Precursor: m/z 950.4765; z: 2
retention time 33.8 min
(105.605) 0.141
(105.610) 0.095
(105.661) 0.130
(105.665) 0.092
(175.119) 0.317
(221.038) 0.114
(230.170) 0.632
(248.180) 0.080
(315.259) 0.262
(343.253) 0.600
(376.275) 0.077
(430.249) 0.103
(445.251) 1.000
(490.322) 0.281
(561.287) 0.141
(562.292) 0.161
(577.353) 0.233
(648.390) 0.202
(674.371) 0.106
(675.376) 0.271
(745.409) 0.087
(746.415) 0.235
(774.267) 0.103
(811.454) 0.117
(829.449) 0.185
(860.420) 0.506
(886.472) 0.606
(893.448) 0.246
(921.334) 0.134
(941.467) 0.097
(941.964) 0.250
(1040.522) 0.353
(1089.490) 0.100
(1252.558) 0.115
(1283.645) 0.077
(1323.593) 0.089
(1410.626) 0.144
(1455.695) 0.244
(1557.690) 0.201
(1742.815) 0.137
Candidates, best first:
  (+229.16)-LFSAYNDTAAGDAAQR (firm)
PTMs: a TMT 6/10/11-plex tag on the N-terminus | Chemical formula: C79[13C]4H127N22[15N]O28 | Calculated mass: 1898.9325 Da | Precursor error: +3.1 ppm | Intensity explained: 64% | Bonds covered: 9 of 15 | Precursor neutral mass: 1898.938 Da
Ion assignments: 175.119 y1, 230.170 tag ion, 315.259 a1, 343.253 b1, 445.251 y4, 490.322 b2, 577.353 b3, 648.390 b4, 811.454 b5, 860.420 y9, 941.467 prec-H2O++, 941.964 prec-NH3++, 1040.522 b7, 1089.490 y11, 1252.558 y12, 1283.645 b10, 1323.593 y13, 1410.626 y14, 1455.695 b12, 1557.690 y15

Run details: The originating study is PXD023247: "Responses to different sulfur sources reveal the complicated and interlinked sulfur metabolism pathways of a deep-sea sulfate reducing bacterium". The sample material stems from Oceanidesulfovibrio marinus. Experimental condition: run type: fraction series; strain: CS1; material: cells. The sample was digested using trypsin. Data were collected with HCD fragmentation on Q Exactive Plus.